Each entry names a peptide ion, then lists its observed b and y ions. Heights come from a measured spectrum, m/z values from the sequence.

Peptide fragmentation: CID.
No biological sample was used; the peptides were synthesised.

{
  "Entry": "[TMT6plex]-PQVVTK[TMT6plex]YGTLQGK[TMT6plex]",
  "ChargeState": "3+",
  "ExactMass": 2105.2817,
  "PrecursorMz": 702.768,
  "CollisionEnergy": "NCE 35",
  "ions": [[376.276, 13.7, "y1"], [388.247, 1.1, "y5²⁺"], [416.758, 3.2, "y6²⁺"], [433.297, 14.7, "y2"], [455.282, 5.3, "b2"], [554.350, 7.4, "b3"], [556.366, 17.9, "b6²⁺"], [561.356, 14.7, "y3"], [637.897, 26.3, "b7²⁺"], [653.418, 11.6, "b4"], [666.408, 100.0, "b8²⁺"], [674.440, 15.8, "y4"], [676.919, 6.3, "y8²⁺"], [716.932, 15.8, "b9²⁺"], [727.443, 13.7, "y9²⁺"], [754.466, 4.2, "b5"], [773.474, 14.7, "b10²⁺"], [775.488, 6.3, "y5"], [776.977, 16.8, "y10²⁺"], [826.511, 6.3, "y11²⁺"], [832.509, 10.5, "y6"], [837.503, 12.6, "b11²⁺"], [866.014, 10.5, "b12²⁺"], [890.540, 8.4, "y12²⁺"], [995.572, 8.4, "y7"], [1111.724, 1.1, "b6"]]
}

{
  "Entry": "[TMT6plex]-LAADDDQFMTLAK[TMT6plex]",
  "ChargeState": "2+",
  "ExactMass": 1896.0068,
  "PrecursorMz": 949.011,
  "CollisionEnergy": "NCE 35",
  "ions": [[343.254, 19.0, "b1"], [376.276, 62.1, "y1"], [414.291, 22.4, "b2"], [447.313, 36.2, "y2"], [485.328, 15.5, "b3"], [534.310, 5.2, "y7²⁺"], [560.397, 27.6, "y3"], [591.823, 1.7, "y8²⁺"], [600.355, 56.9, "b4"], [649.337, 3.4, "y9²⁺"], [661.445, 31.0, "y4"], [706.850, 3.4, "y10²⁺"], [715.382, 70.7, "b5"], [742.369, 5.2, "y11²⁺"], [777.887, 12.1, "y12²⁺"], [792.485, 32.8, "y5"], [830.409, 100.0, "b6"], [939.553, 67.2, "y6"], [958.468, 24.1, "b7"], [1067.612, 65.5, "y7"], [1105.536, 25.9, "b8"], [1182.639, 56.9, "y8"], [1236.577, 24.1, "b9"], [1297.666, 56.9, "y9"], [1337.625, 15.5, "b10"], [1412.693, 17.2, "y10"], [1450.708, 17.2, "b11"], [1483.730, 24.1, "y11"], [1521.746, 25.9, "b12"], [1554.767, 27.6, "y12"]]
}

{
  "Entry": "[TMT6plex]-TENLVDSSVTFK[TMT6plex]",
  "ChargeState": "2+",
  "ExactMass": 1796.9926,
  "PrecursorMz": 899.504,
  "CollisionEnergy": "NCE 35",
  "ions": [[331.218, 14.0, "b1"], [376.276, 58.0, "y1"], [460.260, 43.0, "b2"], [523.344, 57.0, "y2"], [556.313, 3.0, "y8²⁺"], [574.303, 73.0, "b3"], [624.392, 96.0, "y3"], [669.877, 4.0, "y10²⁺"], [687.387, 94.0, "b4"], [723.460, 35.0, "y4"], [786.456, 81.0, "b5"], [810.492, 31.0, "y5"], [901.483, 100.0, "b6"], [988.515, 22.0, "b7"], [1012.551, 92.0, "y7"], [1075.547, 26.0, "b8"], [1111.620, 60.0, "y8"], [1174.615, 27.0, "b9"], [1224.704, 24.0, "y9"], [1275.663, 16.0, "b10"], [1338.747, 34.0, "y10"], [1422.731, 12.0, "b11"], [1467.789, 12.0, "y11"]]
}

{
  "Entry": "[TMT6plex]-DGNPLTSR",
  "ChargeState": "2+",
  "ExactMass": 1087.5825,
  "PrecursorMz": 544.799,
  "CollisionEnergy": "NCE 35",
  "ions": [[175.119, 13.0, "y1"], [262.151, 6.0, "y2"], [344.193, 3.0, "y6²⁺"], [345.197, 45.0, "b1"], [363.199, 7.0, "y3"], [402.219, 8.0, "b2"], [476.283, 4.0, "y4"], [516.262, 100.0, "b3"], [573.336, 32.0, "y5"], [613.314, 10.0, "b4"], [687.378, 7.0, "y6"], [726.398, 58.0, "b5"], [744.400, 81.0, "y7"], [827.446, 27.0, "b6"], [914.478, 16.0, "b7"]]
}

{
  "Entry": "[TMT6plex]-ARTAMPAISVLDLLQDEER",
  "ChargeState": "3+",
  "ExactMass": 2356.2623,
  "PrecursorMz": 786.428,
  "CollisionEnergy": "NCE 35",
  "ions": [[304.162, 6.0, "y2"], [380.720, 3.0, "b5²⁺"], [429.247, 3.0, "b6²⁺"], [433.204, 7.0, "y3"], [464.765, 11.0, "b7²⁺"], [521.307, 21.0, "b8²⁺"], [548.231, 10.0, "y4"], [564.823, 36.0, "b9²⁺"], [565.788, 4.0, "y9²⁺"], [614.358, 36.0, "b10²⁺"], [615.322, 5.0, "y10²⁺"], [629.393, 1.0, "b4"], [658.838, 5.0, "y11²⁺"], [670.900, 35.0, "b11²⁺"], [676.290, 20.0, "y5"], [715.380, 1.0, "y12²⁺"], [728.413, 100.0, "b12²⁺"], [750.899, 2.0, "y13²⁺"], [760.434, 5.0, "b5"], [841.497, 22.0, "b14²⁺"], [900.464, 1.0, "y16²⁺"], [902.458, 20.0, "y7"], [905.527, 6.0, "b15²⁺"], [928.524, 5.0, "b7"], [963.040, 17.0, "b16²⁺"], [1017.485, 30.0, "y8"], [1027.561, 9.0, "b17²⁺"], [1029.038, 5.0, "y18²⁺"], [1041.608, 6.0, "b8"], [1092.083, 4.0, "b18²⁺"], [1128.640, 3.0, "b9"], [1130.569, 22.0, "y9"], [1227.708, 3.0, "b10"], [1229.637, 4.0, "y10"], [1316.669, 6.0, "y11"]]
}

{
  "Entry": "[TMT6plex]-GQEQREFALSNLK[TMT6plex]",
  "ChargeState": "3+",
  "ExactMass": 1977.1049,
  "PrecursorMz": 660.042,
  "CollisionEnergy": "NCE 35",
  "ions": [[287.192, 3.0, "b1"], [376.276, 27.0, "y1"], [414.730, 13.0, "b5²⁺"], [415.250, 14.0, "b2"], [479.251, 9.0, "b6²⁺"], [489.360, 17.0, "y2"], [511.316, 2.0, "y7²⁺"], [544.293, 77.0, "b3"], [552.785, 19.0, "b7²⁺"], [575.837, 2.0, "y8²⁺"], [588.304, 21.0, "b8²⁺"], [603.403, 27.0, "y3"], [644.846, 54.0, "b9²⁺"], [653.888, 15.0, "y9²⁺"], [672.351, 11.0, "b4"], [688.362, 6.0, "b10²⁺"], [690.435, 38.0, "y4"], [717.917, 100.0, "y10²⁺"], [745.383, 29.0, "b11²⁺"], [782.438, 5.0, "y11²⁺"], [801.925, 11.0, "b12²⁺"], [803.519, 17.0, "y5"], [828.453, 2.0, "b5"], [846.468, 7.0, "y12²⁺"], [874.556, 31.0, "y6"], [957.495, 2.0, "b6"], [1021.624, 8.0, "y7"], [1104.564, 1.0, "b7"], [1150.667, 4.0, "y8"], [1175.601, 2.0, "b8"], [1288.685, 2.0, "b9"]]
}

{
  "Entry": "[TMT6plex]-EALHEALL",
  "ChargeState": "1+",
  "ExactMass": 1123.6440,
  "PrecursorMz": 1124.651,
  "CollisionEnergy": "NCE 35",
  "ions": [[359.213, 4.0, "b1"], [430.250, 10.0, "b2"], [543.334, 22.0, "b3"], [582.325, 4.0, "y5"], [680.393, 26.0, "b4"], [695.409, 1.0, "y6"], [766.446, 4.0, "y7"], [809.435, 53.0, "b5"], [880.473, 76.0, "b6"], [993.557, 100.0, "b7"]]
}

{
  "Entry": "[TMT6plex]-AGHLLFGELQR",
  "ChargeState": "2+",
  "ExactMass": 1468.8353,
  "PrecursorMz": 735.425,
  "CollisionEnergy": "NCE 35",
  "ions": [[301.207, 37.0, "b1"], [303.178, 4.0, "y2"], [358.229, 18.0, "b2"], [361.232, 10.0, "b5²⁺"], [416.262, 43.0, "y3"], [434.766, 6.0, "b6²⁺"], [463.276, 10.0, "b7²⁺"], [488.285, 1.0, "y8²⁺"], [495.288, 59.0, "b3"], [527.798, 47.0, "b8²⁺"], [545.304, 5.0, "y4"], [556.814, 5.0, "y9²⁺"], [584.340, 16.0, "b9²⁺"], [585.325, 9.0, "y10²⁺"], [602.326, 32.0, "y5"], [608.372, 70.0, "b4"], [648.369, 12.0, "b10²⁺"], [749.394, 49.0, "y6"], [862.478, 72.0, "y7"], [868.524, 40.0, "b6"], [925.546, 12.0, "b7"], [975.562, 55.0, "y8"], [1054.588, 55.0, "b8"], [1112.621, 23.0, "y9"], [1167.672, 18.0, "b9"], [1169.643, 100.0, "y10"], [1295.731, 28.0, "b10"]]
}

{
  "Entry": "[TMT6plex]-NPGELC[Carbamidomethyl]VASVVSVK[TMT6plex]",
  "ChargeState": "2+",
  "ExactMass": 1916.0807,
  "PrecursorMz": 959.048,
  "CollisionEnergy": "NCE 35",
  "ions": [[344.213, 47.0, "b1"], [376.276, 47.0, "y1"], [441.266, 2.0, "b2"], [475.344, 18.0, "y2"], [498.287, 7.0, "b3"], [562.376, 62.0, "y3"], [627.330, 49.0, "b4"], [661.445, 54.0, "y4"], [740.414, 35.0, "b5"], [760.513, 17.0, "y5"], [787.445, 29.0, "y13²⁺"], [847.545, 42.0, "y6"], [900.445, 36.0, "b6"], [918.582, 55.0, "y7"], [999.513, 28.0, "b7"], [1017.651, 24.0, "y8"], [1070.550, 28.0, "b8"], [1157.582, 16.0, "b9"], [1177.681, 40.0, "y9"], [1256.651, 14.0, "b10"], [1290.765, 34.0, "y10"], [1355.719, 39.0, "b11"], [1419.808, 7.0, "y11"], [1442.751, 12.0, "b12"], [1476.829, 4.0, "y12"], [1541.819, 7.0, "b13"], [1573.882, 100.0, "y13"]]
}

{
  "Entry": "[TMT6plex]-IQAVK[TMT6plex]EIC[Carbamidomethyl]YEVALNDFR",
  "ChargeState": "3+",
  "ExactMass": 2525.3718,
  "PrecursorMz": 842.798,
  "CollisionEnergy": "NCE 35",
  "ions": [[322.187, 59.0, "y2"], [343.254, 8.0, "b1"], [437.214, 2.0, "y3"], [471.313, 7.0, "b2"], [499.842, 7.0, "b5²⁺"], [542.350, 6.0, "b3"], [551.257, 3.0, "y4"], [564.363, 31.0, "b6²⁺"], [620.905, 20.0, "b7²⁺"], [641.418, 6.0, "b4"], [664.341, 5.0, "y5"], [700.920, 15.0, "b8²⁺"], [735.378, 10.0, "y6"], [782.452, 17.0, "b9²⁺"], [834.447, 7.0, "y7"], [846.973, 28.0, "b10²⁺"], [896.508, 25.0, "b11²⁺"], [932.026, 32.0, "b12²⁺"], [943.488, 8.0, "y13²⁺"], [963.489, 7.0, "y8"], [988.568, 9.0, "b13²⁺"], [993.022, 6.0, "y14²⁺"], [998.676, 2.0, "b5"], [1028.540, 10.0, "y15²⁺"], [1045.590, 13.0, "b14²⁺"], [1092.570, 24.0, "y16²⁺"], [1103.103, 100.0, "b15²⁺"], [1126.553, 7.0, "y9"], [1127.719, 6.0, "b6"], [1176.637, 7.0, "b16²⁺"], [1240.803, 4.0, "b7"], [1286.583, 11.0, "y10"], [1399.667, 5.0, "y11"], [1400.834, 5.0, "b8"], [1528.710, 3.0, "y12"], [1563.897, 1.0, "b9"], [1692.939, 2.0, "b10"], [1863.045, 1.0, "b12"]]
}

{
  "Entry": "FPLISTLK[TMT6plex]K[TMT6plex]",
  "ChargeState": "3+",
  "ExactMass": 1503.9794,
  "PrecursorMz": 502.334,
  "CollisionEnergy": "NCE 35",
  "ions": [[245.128, 8.0, "b2"], [358.213, 12.0, "b3"], [367.270, 14.0, "y2²⁺"], [376.276, 11.0, "y1"], [423.812, 18.0, "y3²⁺"], [471.297, 16.0, "b4"], [474.336, 34.0, "y4²⁺"], [517.852, 100.0, "y5²⁺"], [558.329, 3.0, "b5"], [565.363, 7.0, "b8²⁺"], [574.394, 68.0, "y6²⁺"], [630.936, 39.0, "y7²⁺"], [659.376, 2.0, "b6"], [679.463, 5.0, "y8²⁺"], [772.460, 1.0, "b7"], [846.618, 1.0, "y3"]]
}